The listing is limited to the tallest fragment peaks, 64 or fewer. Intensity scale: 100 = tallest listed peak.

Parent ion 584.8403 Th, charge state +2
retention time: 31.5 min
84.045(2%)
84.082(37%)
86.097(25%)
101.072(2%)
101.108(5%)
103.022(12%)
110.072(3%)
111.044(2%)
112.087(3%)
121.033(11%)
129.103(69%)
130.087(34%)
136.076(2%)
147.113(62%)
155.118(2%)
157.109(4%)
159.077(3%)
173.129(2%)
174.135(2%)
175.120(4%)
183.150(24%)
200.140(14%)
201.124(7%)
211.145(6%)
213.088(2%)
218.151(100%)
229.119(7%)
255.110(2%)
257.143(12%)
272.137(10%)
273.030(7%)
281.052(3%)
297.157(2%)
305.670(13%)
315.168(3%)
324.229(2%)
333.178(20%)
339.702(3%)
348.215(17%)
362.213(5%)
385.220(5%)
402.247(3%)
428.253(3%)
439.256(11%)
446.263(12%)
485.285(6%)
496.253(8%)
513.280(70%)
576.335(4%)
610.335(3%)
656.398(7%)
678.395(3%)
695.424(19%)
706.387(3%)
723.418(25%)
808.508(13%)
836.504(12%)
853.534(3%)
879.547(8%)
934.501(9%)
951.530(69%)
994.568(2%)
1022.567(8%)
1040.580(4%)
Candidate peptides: {"RDIQPILDAK": "low", "RDLQPIIDAK": "low"}
The I/L forms fit the peaks equally well.
Observed mass: 1167.666 Da
Assigned peaks (best match):
  84.045 immonium Q-NH3
  84.082 immonium K-NH3
  86.097 immonium L/I
  101.072 immonium Q
  101.108 immonium K
  112.087 immonium R-NH3
  129.103 y1-H2O
  130.087 y1-NH3
  147.113 y1
  183.150 internal-PI-CO
  200.140 y2-H2O
  201.124 y2-NH3
  211.145 internal-PI
  218.151 y2
  229.119 internal-DI
  255.110 b2-NH3
  272.137 b2
  297.157 b5-NH3++
  305.670 b5++
  315.168 y3-H2O
  324.229 internal-PIL
  333.178 y3
  362.213 b6++
  385.220 b3
  428.253 y4-H2O
  439.256 internal-PILD
  446.263 y4
  485.285 a4
  496.253 b4-NH3
  513.280 b4
  610.335 b5
  656.398 y6
  695.424 a6
  706.387 b6-NH3
  723.418 b6
  808.508 a7
  836.504 b7
  934.501 b8-NH3
  951.530 b8
  994.568 y9-H2O
  1022.567 b9

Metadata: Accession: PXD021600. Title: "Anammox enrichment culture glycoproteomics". The study's record names Candidatus Kuenenia stuttgartensis and Candidatus Brocadia sapporoensis. Bead-beating lysis, TCA precipitation, reduction/alkylation, trypsin digestion, HLB desalting, optional ZIC glycopeptide enrichment or in-gel digestion; nanoLC C18 on Q Exactive Plus, DDA top10 (MS2 17K or 140K resolution). Sample details: material: enrichment culture biomass. Protease: trypsin. Fragmented by HCD.